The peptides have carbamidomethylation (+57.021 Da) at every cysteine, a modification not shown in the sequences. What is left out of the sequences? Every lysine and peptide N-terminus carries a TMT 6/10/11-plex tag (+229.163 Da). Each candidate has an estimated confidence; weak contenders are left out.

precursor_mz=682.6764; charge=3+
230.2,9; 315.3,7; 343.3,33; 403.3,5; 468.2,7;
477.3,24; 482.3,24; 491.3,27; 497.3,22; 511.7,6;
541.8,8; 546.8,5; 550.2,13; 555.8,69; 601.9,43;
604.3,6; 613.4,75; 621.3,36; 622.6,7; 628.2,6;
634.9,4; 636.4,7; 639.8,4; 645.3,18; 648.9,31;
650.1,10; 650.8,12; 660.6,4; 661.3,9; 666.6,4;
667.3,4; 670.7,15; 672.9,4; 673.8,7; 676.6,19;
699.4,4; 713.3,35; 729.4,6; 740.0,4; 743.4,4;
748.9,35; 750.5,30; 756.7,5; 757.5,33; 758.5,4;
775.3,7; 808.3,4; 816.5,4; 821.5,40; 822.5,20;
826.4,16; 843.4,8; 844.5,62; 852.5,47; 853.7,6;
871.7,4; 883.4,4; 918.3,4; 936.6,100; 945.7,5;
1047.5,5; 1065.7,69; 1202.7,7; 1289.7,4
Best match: LPGPYSHEDAEAFVER [almost certain]
PTMs: only the fixed ones; Calculated monoisotopic mass: 2045.0057 Da; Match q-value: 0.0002; Species: Paratrimastix pyriformis; Measured neutral mass: 2045.007 Da
Explained peaks: 315.3 [a1] | 343.3 [b1] | 403.3 [y3] | 482.3 [b7-H2O^2] | 491.3 [b7^2] | 497.3 [b3] | 550.2 [y4] | 555.8 [b8^2] | 601.9 [y10^2] | 613.4 [b9^2] | 621.3 [y5] | 636.4 [y11-H2O^2] | 645.3 [y11^2] | 648.9 [b10^2] | 676.6 [precursor-H2O^3] | 713.3 [b11^2] | 740.0 [b12-H2O^2] | 748.9 [b12^2] | 750.5 [y6] | 757.5 [b5] | 758.5 [b5+i] | 775.3 [y13^2] | 816.5 [a6] | 821.5 [y7] | 826.4 [b6-H2O] | 843.4 [y15-H2O^2] | 844.5 [b6] | 852.5 [y15^2] | 936.6 [b15^2 or y8] | 1047.5 [y9-H2O] | 1065.7 [y9] | 1202.7 [y10] | 1289.7 [y11]

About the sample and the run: Source organism: Paratrimastix pyriformis. Sample conditions: material: cells; tmt channels: differential centrifugation subcellular fractions (LOPIT). Peptides were produced with trypsin as the protease. Mass spectrometer Orbitrap Fusion, fragmentation CID. The fragment scans are low resolution (about ±0.5 m/z).